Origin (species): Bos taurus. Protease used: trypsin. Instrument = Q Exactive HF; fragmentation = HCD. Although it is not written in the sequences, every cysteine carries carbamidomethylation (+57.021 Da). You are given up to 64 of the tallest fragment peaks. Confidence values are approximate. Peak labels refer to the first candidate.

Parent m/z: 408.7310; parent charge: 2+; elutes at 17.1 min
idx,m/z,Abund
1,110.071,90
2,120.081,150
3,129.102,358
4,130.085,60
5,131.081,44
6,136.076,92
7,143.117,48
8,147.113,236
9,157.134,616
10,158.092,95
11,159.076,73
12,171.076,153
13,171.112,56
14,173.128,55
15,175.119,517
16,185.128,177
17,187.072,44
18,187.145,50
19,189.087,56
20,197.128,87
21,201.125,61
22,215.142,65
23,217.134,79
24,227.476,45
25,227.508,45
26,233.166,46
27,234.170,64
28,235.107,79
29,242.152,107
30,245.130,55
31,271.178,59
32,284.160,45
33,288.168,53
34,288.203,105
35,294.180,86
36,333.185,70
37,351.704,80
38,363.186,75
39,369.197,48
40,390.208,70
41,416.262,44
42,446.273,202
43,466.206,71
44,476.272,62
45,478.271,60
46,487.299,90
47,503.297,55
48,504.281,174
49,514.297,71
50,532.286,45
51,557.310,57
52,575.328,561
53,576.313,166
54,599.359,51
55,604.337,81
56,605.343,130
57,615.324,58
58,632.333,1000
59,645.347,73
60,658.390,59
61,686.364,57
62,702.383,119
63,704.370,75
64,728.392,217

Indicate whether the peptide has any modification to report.
No, there is none to report.

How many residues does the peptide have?
Residues: 8.

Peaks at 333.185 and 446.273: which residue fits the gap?
Delta = 113.088; match: leucine or isoleucine (L/I) (residue mass 113.084).

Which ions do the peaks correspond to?
175.119 [y1], 333.185 [y3], 446.273 [y4], 632.333 [y6], 185.128 [b2], 242.152 [b3], 158.092 [y1-NH3], 557.310 [y5-H2O], 728.392 [y7-NH3], 157.134 [a2]

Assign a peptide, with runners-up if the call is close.
ALGELSAR (very likely, 95%)

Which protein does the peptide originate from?
Laminin subunit beta-2 (LAMB2, E1BDK6), residues 1393 to 1400.